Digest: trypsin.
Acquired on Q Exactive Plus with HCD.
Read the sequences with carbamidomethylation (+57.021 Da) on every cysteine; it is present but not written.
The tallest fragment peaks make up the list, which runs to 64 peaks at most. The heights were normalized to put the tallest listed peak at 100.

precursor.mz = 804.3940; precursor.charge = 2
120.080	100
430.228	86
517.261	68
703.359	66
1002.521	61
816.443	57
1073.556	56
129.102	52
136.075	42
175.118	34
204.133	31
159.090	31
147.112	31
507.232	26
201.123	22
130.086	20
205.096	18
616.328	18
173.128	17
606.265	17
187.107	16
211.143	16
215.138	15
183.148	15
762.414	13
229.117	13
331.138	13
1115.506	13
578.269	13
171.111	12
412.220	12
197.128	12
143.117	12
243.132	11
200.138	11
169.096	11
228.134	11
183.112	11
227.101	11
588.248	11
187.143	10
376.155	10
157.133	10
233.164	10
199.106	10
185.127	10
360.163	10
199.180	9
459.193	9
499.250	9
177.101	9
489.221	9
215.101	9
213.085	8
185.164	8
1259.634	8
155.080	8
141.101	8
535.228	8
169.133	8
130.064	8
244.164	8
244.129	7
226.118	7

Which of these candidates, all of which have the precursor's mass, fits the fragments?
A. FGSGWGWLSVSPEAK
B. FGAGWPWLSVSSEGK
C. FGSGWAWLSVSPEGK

C, that is, FGSGWAWLSVSPEGK. The number of matched b and y ions is 5 for A, 4 for B and 13 for C.

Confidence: high
Annotation:
immonium F	120.08
y1-H2O	129.10
y1-NH3	130.09
y1	147.11
immonium W	159.09
internal-LS-CO	173.13
a2	177.10
internal-LS-H2O	183.11
y2-NH3	187.11
internal-PE-CO	199.11
internal-LS	201.12
y2	204.13
b2	205.10
internal-PE	227.10
b4-H2O	331.14
y4-H2O	412.22
y4	430.23
y5-H2O	499.25
a5	507.23
y5	517.26
b5	535.23
a6	578.27
b6-H2O	588.25
b6	606.27
y6	616.33
y7	703.36
y8	816.44
y9	1002.52
y10	1073.56
y11	1259.63